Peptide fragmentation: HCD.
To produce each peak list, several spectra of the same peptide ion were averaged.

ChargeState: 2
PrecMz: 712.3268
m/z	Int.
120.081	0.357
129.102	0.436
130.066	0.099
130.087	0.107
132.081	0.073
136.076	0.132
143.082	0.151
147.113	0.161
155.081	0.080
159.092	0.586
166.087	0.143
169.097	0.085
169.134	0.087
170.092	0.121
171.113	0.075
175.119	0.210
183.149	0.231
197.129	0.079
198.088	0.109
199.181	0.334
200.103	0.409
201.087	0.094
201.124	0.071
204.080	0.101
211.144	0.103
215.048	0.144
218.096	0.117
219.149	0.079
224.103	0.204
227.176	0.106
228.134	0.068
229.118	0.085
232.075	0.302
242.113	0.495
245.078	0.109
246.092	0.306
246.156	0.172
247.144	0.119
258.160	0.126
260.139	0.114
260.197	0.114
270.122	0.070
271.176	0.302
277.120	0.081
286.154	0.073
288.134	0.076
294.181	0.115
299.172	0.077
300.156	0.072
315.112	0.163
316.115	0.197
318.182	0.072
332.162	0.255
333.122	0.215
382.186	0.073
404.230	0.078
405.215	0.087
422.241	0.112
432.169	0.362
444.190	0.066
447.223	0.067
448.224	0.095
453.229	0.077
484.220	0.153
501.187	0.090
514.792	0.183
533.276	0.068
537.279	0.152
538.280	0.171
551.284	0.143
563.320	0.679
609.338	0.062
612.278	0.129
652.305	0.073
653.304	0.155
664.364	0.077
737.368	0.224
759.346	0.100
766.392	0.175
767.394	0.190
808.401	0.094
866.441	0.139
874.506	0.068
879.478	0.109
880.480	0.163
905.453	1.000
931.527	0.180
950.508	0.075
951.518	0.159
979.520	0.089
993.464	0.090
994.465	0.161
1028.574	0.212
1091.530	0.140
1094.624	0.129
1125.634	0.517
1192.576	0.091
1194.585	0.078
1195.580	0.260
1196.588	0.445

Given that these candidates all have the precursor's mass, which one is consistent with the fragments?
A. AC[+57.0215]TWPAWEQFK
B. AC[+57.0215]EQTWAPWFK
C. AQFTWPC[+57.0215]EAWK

Answer: A
b and y ions matched in the spectrum: 12 for A, 4 for B and 5 for C.

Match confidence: 0.99
Peak identities: {"Imm-F": 120.081, "y1-H2O": 129.102, "y1-NH3": 130.087, "y1": 147.113, "Imm-W": 159.092, "a2": 204.080, "b2": 232.075, "y2": 294.181, "b3-H2O": 315.112, "b3": 333.122, "y3-H2O": 404.230, "y3-NH3": 405.215, "y3": 422.241, "int. WEQ": 444.190, "y7^2": 453.229, "int. PAWE": 484.220, "b4-H2O": 501.187, "y4-H2O": 533.276, "y4": 551.284, "int. PAWEQ": 612.278, "y5": 737.368, "int. PAWEQF": 759.346, "y6": 808.401, "y7": 905.453, "y8": 1091.530, "y9": 1192.576}